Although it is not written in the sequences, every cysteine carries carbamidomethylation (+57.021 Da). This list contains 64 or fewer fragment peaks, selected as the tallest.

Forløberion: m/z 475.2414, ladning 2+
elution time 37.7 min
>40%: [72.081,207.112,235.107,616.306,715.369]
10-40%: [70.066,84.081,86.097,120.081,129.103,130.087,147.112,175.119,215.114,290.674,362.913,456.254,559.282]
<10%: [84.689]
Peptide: SFVGASPER (prob. 99%)
Modified residues: none
Formula: C41H64N12O14
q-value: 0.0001
From protein: Isochorismate synthase MenF (menF, A0ABN3ZGZ2)
Taxon: Bacillus atrophaeus
Neutral mass: 948.468 Da
Residues the ladder does not order: S1-F2, A5-E8
Labelled peaks: 70.066 P immonium; 72.081 V immonium; 120.081 F immonium; 175.119 y(1); 207.112 a(2); 235.107 b(2); 559.282 y(5); 616.306 y(6); 715.369 y(7)

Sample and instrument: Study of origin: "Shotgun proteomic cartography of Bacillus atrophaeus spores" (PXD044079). The origin of the sample is Bacillus atrophaeus ATCC 9372. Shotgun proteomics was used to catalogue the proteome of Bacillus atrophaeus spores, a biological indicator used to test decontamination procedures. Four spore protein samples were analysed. Experimental condition: strain: ATCC 9372; material: spores; extract: SDS-PAGE single band, trypsin digest. Enzyme used for proteolysis: trypsin. The instrument used was Q Exactive HF.